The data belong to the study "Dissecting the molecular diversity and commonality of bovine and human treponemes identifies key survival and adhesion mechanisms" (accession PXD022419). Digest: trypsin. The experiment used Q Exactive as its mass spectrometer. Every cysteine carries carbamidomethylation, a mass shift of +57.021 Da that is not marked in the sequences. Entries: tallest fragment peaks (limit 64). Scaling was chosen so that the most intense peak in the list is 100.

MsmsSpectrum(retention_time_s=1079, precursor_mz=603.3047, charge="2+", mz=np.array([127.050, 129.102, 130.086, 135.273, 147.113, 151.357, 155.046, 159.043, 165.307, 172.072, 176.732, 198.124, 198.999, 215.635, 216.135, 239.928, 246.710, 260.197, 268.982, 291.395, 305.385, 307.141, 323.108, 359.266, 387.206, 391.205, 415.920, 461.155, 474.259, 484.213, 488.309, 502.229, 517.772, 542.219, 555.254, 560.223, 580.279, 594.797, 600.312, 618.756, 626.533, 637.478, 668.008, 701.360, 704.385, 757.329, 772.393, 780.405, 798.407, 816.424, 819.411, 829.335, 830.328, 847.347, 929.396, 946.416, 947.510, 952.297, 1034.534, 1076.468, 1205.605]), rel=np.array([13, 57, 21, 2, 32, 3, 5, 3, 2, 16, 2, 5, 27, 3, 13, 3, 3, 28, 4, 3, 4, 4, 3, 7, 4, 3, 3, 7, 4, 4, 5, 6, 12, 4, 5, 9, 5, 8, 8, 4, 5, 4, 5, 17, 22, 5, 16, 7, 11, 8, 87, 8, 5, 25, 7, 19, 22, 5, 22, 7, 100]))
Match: GNSKDSEEVLK
Conf.: 99%
Could also be: none
Chemical formula: C49H84N14O21
Precursor error: +1.1 ppm
Share of listed intensity explained: 72%
Bond coverage: 8 of 10
Observed mass: 1204.595 Da
Labelled peaks: y1-H2O at 129.10; y1-NH3 at 130.09; y1 at 147.11; b2-NH3 at 155.05; b2 at 172.07; int SK-H2O at 198.12; int SK at 216.14; y2 at 260.20; y3 at 359.27; int DSEE at 461.16; y8++ at 474.26; b5-H2O at 484.21; y4 at 488.31; b5 at 502.23; y9++ at 517.77; prec-NH3++ at 594.80; y6 at 704.39; y7 at 819.41; b8-H2O at 829.34; b8-NH3 at 830.33; b8 at 847.35; b9-NH3 at 929.40; b9 at 946.42; y8 at 947.51; y9 at 1034.53; prec at 1205.61